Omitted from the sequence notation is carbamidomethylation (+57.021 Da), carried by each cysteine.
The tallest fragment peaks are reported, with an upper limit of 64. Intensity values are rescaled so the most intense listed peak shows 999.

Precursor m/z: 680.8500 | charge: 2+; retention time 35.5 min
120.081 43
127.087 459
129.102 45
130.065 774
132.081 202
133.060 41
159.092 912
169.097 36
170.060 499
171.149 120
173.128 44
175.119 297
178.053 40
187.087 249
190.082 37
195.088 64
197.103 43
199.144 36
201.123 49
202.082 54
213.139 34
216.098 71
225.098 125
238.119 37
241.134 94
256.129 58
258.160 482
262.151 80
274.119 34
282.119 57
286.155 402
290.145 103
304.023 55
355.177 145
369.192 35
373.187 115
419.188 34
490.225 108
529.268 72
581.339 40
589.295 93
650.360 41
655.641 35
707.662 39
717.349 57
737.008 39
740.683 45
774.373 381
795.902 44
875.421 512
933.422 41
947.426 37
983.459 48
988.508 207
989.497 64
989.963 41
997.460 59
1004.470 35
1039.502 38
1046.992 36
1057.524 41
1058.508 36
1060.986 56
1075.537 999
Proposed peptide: VWSLTGQVAEDR
Reliability: 98%
Runners-up: none found
Matched intensity: 55% | Protein: Transducin-like enhancer protein 6 (TLE6, Q9H808) | Position in protein: 311-322 | Protein's organism: Homo sapiens | Observed mass: 1359.685 Da
Interpreted peaks:
mz,ion
175.119,y1
290.145,y2
419.188,y3
490.225,y4
589.295,y5
717.349,y6
774.373,y7
875.421,y8
988.508,y9
1075.537,y10
286.155,b2
373.187,b3
1057.524,y10-H2O
1058.508,y10-NH3
529.268,y10-H2O^2
355.177,b3-H2O
258.160,a2
173.128,internal SL-CO
201.123,internal SL
274.119,internal WS
159.092,immonium W

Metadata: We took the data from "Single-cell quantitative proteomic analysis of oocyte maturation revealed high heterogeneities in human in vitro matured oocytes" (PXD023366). Species of origin: Homo sapiens. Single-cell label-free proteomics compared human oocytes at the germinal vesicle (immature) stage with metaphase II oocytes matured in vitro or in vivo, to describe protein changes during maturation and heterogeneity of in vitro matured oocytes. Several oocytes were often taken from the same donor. The protease used was trypsin. Instrument: Q Exactive HF, HCD.